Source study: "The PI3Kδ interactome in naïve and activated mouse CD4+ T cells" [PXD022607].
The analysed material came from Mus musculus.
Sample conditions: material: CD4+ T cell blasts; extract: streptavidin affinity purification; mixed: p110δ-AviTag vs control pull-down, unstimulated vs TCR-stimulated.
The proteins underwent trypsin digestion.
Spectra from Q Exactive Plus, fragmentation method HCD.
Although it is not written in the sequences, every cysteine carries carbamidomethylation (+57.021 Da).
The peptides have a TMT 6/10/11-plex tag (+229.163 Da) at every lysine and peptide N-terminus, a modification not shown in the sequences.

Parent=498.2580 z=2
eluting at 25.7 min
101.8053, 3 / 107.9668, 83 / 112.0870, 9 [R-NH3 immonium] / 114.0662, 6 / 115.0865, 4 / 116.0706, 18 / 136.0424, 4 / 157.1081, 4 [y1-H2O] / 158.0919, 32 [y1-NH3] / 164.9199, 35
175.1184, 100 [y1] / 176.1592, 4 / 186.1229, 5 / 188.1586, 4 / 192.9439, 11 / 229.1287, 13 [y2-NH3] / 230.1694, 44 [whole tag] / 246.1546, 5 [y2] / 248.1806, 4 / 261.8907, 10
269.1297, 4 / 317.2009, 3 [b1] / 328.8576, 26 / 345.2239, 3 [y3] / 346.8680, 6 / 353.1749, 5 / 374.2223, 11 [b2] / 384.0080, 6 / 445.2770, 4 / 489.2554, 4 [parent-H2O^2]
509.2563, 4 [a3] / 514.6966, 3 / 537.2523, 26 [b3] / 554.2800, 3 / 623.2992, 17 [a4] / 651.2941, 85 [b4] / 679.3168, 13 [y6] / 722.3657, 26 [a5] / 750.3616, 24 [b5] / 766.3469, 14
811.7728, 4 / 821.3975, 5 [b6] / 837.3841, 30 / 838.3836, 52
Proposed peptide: SGM(diox)NVAR, 0.90
Matched intensity: 55%; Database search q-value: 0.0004; Protein: Pyruvate kinase PKM (Pkm, P52480)